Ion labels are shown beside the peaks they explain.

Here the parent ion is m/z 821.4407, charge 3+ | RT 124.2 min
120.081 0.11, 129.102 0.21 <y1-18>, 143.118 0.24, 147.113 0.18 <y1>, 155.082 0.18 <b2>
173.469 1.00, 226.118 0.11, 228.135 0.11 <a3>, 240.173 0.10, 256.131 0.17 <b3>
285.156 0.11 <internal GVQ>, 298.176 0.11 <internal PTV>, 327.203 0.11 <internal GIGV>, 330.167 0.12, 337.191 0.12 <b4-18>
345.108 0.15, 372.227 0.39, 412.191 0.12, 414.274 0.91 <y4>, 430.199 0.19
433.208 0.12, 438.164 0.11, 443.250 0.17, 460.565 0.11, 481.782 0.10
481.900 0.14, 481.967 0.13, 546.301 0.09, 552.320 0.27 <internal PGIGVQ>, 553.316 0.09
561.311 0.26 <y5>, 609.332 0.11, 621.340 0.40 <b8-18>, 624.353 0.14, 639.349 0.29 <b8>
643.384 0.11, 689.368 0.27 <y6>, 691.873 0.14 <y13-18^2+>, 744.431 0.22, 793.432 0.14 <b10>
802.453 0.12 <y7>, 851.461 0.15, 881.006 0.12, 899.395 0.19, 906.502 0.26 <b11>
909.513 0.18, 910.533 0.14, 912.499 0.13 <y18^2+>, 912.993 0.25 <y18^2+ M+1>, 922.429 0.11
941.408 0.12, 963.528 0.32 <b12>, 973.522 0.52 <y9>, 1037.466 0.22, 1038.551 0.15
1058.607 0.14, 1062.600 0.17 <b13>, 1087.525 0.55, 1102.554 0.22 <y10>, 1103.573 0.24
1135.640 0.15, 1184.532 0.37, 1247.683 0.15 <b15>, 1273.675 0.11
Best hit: GPTVGGGLPGIGVQGLEGNLQM[+15.9949]PGIK, 99%
Modifications: oxidation on M22
Formula: C107H180N30O34S
Theoretical neutral mass: 2461.2999 Da
Mass error: +0.2 ppm
Explained intensity: 46%
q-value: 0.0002
Stretches of unproven order: G1-P2, V4-L8, P9-G10, Q14-G15, G18-N19, P23-I25
Probably mixed in: GDDGIFDDNFIEER, 2+, precursor 821.35. Ions: b4 345.11, y3 433.21, y7 922.43, y8 1037.47, y9 1184.53

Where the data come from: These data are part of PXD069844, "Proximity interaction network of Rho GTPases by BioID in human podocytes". The sample was obtained from Homo sapiens. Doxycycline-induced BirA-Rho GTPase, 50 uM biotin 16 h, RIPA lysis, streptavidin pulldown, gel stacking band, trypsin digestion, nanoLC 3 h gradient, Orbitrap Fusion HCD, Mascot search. Conditions of this sample: material: immortalized podocytes, streptavidin pulldown; treatment: BioID bait Rac1; genotype: wild type. Digest: trypsin. Spectra were acquired on Orbitrap Fusion.